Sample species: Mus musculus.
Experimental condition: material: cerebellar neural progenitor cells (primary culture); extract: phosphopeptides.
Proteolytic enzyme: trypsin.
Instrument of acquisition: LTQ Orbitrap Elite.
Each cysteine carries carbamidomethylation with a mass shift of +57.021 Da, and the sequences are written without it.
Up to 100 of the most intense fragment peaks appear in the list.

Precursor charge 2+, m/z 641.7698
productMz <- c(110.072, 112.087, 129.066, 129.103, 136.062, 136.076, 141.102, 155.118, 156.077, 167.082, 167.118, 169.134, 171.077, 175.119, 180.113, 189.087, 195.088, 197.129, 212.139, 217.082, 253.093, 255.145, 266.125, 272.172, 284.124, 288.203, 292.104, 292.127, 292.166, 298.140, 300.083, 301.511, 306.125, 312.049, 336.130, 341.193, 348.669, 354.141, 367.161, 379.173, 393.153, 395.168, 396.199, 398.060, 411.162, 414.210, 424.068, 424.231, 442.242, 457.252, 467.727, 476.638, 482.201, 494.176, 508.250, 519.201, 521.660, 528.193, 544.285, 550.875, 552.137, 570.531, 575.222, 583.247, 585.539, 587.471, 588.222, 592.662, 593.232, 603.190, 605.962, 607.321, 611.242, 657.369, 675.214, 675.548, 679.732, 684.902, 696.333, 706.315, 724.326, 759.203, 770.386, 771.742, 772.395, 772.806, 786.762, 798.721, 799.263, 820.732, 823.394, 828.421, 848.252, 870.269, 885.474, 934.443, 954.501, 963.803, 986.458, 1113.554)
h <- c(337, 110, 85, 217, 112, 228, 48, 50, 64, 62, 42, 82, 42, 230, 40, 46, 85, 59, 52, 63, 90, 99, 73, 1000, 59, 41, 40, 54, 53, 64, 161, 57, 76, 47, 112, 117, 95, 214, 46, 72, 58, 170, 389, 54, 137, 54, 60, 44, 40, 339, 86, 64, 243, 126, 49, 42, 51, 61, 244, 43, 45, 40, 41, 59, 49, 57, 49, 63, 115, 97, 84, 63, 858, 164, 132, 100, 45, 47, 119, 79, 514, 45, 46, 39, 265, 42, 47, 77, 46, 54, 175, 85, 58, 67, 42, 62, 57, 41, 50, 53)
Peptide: DDS(+79.97)LDLSPQGR
Confidence: good, 90%
Matched intensity: 15% | Protein: E3 ubiquitin-protein ligase TRIP12 (Trip12, G5E870) | Location: 1018-1028 | Order taken from the database: D1-S3, P8-G10
Identified fragments: y1 = 175.119 | y4 = 457.252 | y5 = 544.285 | y6 = 657.369 | y7 = 772.395 | y8 = 885.474 | b3 = 398.060 | y9-H3PO4 = 954.501 | b3-H3PO4 = 300.083 | b5-H3PO4 = 528.193 | imm R-NH3 = 112.087